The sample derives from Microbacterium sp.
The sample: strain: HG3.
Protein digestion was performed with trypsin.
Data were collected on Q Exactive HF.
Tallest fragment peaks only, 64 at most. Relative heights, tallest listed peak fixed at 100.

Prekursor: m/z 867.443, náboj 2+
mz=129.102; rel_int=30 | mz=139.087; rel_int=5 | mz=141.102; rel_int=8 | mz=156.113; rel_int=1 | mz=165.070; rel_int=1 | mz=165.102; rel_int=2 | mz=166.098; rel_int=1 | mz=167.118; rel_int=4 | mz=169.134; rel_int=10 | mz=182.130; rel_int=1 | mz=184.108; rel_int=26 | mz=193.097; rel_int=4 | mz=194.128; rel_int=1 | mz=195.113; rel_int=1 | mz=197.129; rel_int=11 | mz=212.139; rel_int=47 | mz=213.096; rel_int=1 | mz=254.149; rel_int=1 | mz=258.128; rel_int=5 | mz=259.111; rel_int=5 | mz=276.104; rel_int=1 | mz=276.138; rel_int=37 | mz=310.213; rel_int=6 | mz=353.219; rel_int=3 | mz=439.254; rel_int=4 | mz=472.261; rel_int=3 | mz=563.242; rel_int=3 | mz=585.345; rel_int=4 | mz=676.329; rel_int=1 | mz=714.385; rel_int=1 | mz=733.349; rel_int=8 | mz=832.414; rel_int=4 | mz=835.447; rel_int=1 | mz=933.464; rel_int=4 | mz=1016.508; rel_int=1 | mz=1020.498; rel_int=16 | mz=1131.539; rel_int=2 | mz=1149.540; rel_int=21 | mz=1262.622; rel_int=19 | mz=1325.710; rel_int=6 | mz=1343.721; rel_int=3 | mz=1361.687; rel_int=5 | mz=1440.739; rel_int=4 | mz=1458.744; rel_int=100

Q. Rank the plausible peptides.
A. {"M[Oxidation]KPVIESTVGIRGTDD": "99%"}

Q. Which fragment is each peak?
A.
169.134	internal-PV-28
197.129	internal-PV
212.139	b2-64
258.128	b2-18
259.111	b2-17
276.138	b2
310.213	internal-PVI
439.254	internal-PVIE
472.261	b4
563.242	y5
585.345	b5
676.329	y6
714.385	b6
733.349	y7
832.414	y8
835.447	prec-64(2+)
933.464	y9
1020.498	y10
1149.540	y11
1262.622	y12
1361.687	y13
1440.739	y14-18
1458.744	y14

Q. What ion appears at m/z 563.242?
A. m/z 563.242 = y5; the last 5 residues (RGTDD), charge 1+.

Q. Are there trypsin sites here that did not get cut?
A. Missed cleavage count: 1; located after R12.

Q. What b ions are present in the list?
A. b2, b4, b5 and b6.

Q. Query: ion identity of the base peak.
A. The peak at m/z 1458.744 is assigned to y14, which represents the last 14 residues (PVIESTVGIRGTDD), charge 1+.